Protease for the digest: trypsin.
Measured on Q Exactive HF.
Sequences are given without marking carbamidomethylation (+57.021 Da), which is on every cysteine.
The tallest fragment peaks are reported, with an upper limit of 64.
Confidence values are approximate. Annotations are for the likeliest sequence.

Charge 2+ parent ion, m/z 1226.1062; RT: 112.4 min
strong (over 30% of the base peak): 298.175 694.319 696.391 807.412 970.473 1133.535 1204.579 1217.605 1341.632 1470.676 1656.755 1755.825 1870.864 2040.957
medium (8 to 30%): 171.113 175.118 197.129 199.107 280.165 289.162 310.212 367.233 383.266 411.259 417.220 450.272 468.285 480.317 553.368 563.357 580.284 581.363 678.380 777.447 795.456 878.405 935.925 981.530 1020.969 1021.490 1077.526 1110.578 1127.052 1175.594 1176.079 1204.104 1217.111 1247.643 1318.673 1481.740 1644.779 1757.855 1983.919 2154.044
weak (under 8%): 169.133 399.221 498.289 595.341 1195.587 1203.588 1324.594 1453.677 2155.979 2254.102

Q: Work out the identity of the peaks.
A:
  175.118 y(1)
  289.162 y(2)
  417.220 y(3)
  580.284 y(4)
  694.319 y(5)
  807.412 y(6)
  970.473 y(7)
  1133.535 y(8)
  1204.579 y(9)
  1341.632 y(10)
  1470.676 y(11)
  1656.755 y(12)
  1755.825 y(13)
  878.405 y(13)++
  1870.864 y(14)
  935.925 y(14)++
  1983.919 y(15)
  2040.957 y(16)
  1020.969 y(16)++
  2154.044 y(17)
  1077.526 y(17)++
  1127.052 y(18)++
  1175.594 y(19)++
  199.107 b(2)
  298.175 b(3)
  411.259 b(4)
  468.285 b(5)
  581.363 b(6)
  696.391 b(7)
  795.456 b(8)
  981.530 b(9)
  1110.578 b(10)
  1247.643 b(11)
  1318.673 b(12)
  1481.740 b(13)
  1644.779 b(14)
  1757.855 b(15)
  1324.594 y(10)-NH3
  280.165 b(3)-H2O
  450.272 b(5)-H2O
  563.357 b(6)-H2O
  678.380 b(7)-H2O
  777.447 b(8)-H2O
  171.113 a(2)
  383.266 a(4)
  553.368 a(6)
  1217.111 parent-H2O++
  1217.605 parent-NH3++
  169.133 int PV-CO
  197.129 int PV
  310.212 int PVL
  367.233 int PVLG
  399.221 int LGLD
  480.317 int PVLGL
  595.341 int PVLGLD

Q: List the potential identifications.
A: TPVLGLDVWEHAYYLNYQNR (confident)

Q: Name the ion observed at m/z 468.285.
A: Identity of m/z 468.285: b(5) - the first 5 residues (TPVLG), charge 1+.

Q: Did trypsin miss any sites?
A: No.